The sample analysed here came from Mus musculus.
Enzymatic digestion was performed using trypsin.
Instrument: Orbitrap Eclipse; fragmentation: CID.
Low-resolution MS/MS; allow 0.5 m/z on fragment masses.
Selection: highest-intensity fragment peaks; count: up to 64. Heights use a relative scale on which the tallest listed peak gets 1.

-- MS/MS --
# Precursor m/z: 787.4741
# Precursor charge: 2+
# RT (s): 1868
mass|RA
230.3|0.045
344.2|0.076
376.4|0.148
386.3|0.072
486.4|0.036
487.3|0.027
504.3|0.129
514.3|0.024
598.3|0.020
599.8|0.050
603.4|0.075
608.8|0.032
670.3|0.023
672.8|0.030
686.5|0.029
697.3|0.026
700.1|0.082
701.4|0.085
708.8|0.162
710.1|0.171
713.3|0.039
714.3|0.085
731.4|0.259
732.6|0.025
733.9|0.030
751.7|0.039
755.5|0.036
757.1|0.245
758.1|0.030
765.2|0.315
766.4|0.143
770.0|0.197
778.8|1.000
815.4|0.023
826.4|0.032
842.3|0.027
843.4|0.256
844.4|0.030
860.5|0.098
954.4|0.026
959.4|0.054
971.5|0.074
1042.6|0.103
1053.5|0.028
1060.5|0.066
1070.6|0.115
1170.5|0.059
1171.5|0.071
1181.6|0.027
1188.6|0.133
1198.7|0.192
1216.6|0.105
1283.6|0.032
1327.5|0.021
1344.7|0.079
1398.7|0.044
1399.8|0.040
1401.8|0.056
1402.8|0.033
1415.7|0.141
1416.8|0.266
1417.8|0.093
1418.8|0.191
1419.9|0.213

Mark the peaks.
mz,ion
376.4,y1
386.3,b1
504.3,y2
514.3,b2
598.3,b3-17
603.4,y3
686.5,a4
697.3,b4-17
714.3,b4
731.4,y4
732.6,y4 isotope
778.8,p-18^2+
815.4,a5
826.4,b5-17
842.3,y5-18
843.4,b5
844.4,b5 isotope
860.5,y5
954.4,b6-17
971.5,b6
1042.6,y7-18 or a7
1053.5,b7-17
1060.5,y7
1070.6,b7
1181.6,b8-17
1188.6,y8
1198.7,b8

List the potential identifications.
(tmt)-RQTVEQVQK(tmt) (almost certain, 99%)

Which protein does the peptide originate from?
PHD finger protein 24 (Phf24, Q80TL4), residues 8 to 16.

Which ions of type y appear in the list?
y1, y2, y3, y4, y5, y7 and y8.